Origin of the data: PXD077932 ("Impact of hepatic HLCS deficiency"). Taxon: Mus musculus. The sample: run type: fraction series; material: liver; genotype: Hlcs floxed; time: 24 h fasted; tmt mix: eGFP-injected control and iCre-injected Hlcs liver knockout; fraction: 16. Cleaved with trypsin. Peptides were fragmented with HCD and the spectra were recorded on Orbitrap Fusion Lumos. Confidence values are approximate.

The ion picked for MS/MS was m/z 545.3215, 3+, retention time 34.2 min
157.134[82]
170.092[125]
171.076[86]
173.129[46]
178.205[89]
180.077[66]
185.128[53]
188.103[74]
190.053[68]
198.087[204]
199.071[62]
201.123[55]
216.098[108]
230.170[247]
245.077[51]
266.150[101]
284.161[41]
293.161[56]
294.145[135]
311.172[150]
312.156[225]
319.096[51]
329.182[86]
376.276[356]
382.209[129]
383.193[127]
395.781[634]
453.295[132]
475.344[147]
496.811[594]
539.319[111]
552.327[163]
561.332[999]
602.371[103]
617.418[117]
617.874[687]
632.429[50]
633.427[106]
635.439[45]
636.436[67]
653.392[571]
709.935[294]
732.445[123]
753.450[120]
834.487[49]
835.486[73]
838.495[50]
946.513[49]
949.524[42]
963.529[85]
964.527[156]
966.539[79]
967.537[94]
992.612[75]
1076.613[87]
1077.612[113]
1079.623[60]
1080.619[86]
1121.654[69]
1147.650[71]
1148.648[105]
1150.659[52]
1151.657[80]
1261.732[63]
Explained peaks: 376.276 y1 +K(+229.16) | 395.781 y3(2+) +GK(+229.16) | 453.295 y4(2+) +D | 992.612 y5 +S | 496.811 y5(2+) | 1121.654 y6 +E | 561.332 y6(2+) | 617.874 y7(2+) +I | 653.392 y8(2+) +A | 709.935 y9(2+) +L | 753.450 y10(2+) +S | 216.098 b2 +QS | 329.182 b3 +L | 552.327 y6-H2O(2+) | 198.087 b2-H2O | 199.071 b2-NH3 | 311.172 b3-H2O | 312.156 b3-NH3 | 382.209 b4-H2O | 383.193 b4-NH3 | 188.103 a2 | 539.319 precursor-H2O(3+) | 157.134 int LA-CO | 173.129 int SL-CO | 185.128 int LA | 201.123 int SL | 230.170 tag ion
Top hit: QSLAIESDGK(+229.16)K(+229.16), confident, 99%
Modifications: a TMT 6/10/11-plex tag on K10 and a TMT 6/10/11-plex tag on K11
Elemental formula: C65[13C]8H126N16[15N]2O23
Monoisotopic mass: 1632.9452 Da
Explained intensity: 68%
Bond coverage: 9 of 10
Protein match: Phosphatidylcholine transfer protein (Pctp, P53808)
Protein positions: 157-167
Species: Mus musculus
Order taken from the database: G9-K10